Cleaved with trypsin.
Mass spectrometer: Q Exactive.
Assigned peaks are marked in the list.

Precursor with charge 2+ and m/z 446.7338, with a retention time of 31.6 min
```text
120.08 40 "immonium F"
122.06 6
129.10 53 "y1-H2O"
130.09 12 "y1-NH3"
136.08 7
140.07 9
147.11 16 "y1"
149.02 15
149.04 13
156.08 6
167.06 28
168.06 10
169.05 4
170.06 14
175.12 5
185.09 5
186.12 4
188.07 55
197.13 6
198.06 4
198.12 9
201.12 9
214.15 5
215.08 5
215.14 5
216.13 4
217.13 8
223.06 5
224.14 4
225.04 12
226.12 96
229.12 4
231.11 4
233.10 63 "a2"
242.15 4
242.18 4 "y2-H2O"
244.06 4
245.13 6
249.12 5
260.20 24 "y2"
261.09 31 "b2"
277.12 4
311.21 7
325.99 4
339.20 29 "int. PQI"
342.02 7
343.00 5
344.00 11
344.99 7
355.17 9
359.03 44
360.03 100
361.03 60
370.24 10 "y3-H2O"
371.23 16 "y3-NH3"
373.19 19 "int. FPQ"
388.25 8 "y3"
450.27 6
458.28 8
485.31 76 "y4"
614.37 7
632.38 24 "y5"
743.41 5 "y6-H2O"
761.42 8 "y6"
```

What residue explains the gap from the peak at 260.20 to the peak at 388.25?
The residue matching the gap of 128.05 is glutamine (Q), residue mass 128.06.

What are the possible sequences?
MEFPQIK
Conf.: confident

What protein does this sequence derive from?
ATP citrate synthase (AA0117_g248, A0A177DSC4, Alternaria alternata), residues 136 to 142; it is shared, with other genes numbering 1.